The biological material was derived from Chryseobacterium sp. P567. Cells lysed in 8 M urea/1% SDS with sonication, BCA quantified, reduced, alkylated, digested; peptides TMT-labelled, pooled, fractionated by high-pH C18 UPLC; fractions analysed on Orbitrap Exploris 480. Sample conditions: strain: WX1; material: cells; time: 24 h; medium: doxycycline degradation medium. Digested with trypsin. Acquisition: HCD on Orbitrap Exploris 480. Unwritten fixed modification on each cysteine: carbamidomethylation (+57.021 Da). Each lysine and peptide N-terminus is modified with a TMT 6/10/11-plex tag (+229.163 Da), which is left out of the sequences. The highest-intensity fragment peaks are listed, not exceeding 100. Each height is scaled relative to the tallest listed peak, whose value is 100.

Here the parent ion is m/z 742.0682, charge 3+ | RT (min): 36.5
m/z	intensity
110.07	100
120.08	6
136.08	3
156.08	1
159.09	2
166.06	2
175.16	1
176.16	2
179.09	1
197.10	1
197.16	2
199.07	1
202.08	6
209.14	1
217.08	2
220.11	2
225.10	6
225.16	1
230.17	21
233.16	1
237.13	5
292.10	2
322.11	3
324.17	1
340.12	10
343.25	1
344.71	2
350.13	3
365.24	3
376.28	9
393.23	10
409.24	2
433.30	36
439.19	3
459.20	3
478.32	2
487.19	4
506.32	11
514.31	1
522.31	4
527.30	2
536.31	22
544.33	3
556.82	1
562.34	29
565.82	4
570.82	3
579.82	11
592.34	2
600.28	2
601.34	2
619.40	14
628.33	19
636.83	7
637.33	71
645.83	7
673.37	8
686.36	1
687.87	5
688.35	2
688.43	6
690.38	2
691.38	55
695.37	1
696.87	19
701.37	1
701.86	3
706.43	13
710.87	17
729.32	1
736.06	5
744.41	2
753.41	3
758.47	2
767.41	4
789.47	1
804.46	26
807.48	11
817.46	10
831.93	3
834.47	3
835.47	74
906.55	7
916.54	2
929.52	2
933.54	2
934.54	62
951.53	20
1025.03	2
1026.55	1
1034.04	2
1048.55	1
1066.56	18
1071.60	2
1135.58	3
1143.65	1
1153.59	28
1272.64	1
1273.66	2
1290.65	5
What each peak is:
m/z 110.07: H immonium
m/z 120.08: F immonium
m/z 136.08: Y immonium
m/z 197.10: int. HS-CO
m/z 199.07: int. SE-H2O
m/z 209.14: int. VH-CO
m/z 217.08: int. SE
m/z 225.10: int. HS
m/z 230.17: cleaved tag
m/z 237.13: int. VH
m/z 322.11: int. HSD-H2O
m/z 324.17: int. VHS
m/z 340.12: int. HSD
m/z 350.13: int. SDF
m/z 365.24: a(1)
m/z 376.28: y(1)
m/z 393.23: b(1)
m/z 433.30: y(2)
m/z 439.19: int. VHSD
m/z 478.32: a(2)
m/z 487.19: int. HSDF
m/z 506.32: b(2)
m/z 527.30: b(7)-H2O++
m/z 536.31: b(7)++
m/z 544.33: y(3)-H2O
m/z 562.34: y(3)
m/z 570.82: b(8)-H2O++
m/z 579.82: b(8)++
m/z 619.40: b(3)
m/z 628.33: b(9)-H2O++
m/z 636.83: y(9)-H2O++
m/z 637.33: b(9)++
m/z 645.83: y(9)++
m/z 673.37: y(4)-H2O
m/z 686.36: y(10)-H2O++
m/z 688.43: b(4)-H2O
m/z 691.38: y(4)
m/z 695.37: y(10)++
m/z 701.86: b(10)-H2O++
m/z 706.43: b(4)
m/z 710.87: b(10)++
m/z 736.06: p-H2O+++
m/z 767.41: b(11)++
m/z 804.46: y(5)
m/z 807.48: a(5)
m/z 817.46: b(5)-H2O
m/z 831.93: b(12)++
m/z 835.47: b(5)
m/z 906.55: a(6)
m/z 916.54: b(6)-H2O
m/z 934.54: b(6)
m/z 951.53: y(6)
m/z 1048.55: y(7)-H2O
m/z 1066.56: y(7)
m/z 1071.60: b(7)
m/z 1135.58: y(8)-H2O
m/z 1153.59: y(8)
m/z 1272.64: y(9)-H2O
m/z 1273.66: b(9)
m/z 1290.65: y(9)
Proposed peptides:
- YILSEVHSDFIEEGK (0.99)
Modified residues: only the fixed ones
Molecular formula: C96[13C]8H160N20[15N]2O31
Calculated monoisotopic mass: 2223.1829 Da
Mass error: -0.1 ppm
Explained intensity: 89%
Cleavages seen: 14 of 14
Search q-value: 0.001
Precursor neutral mass: 2223.183 Da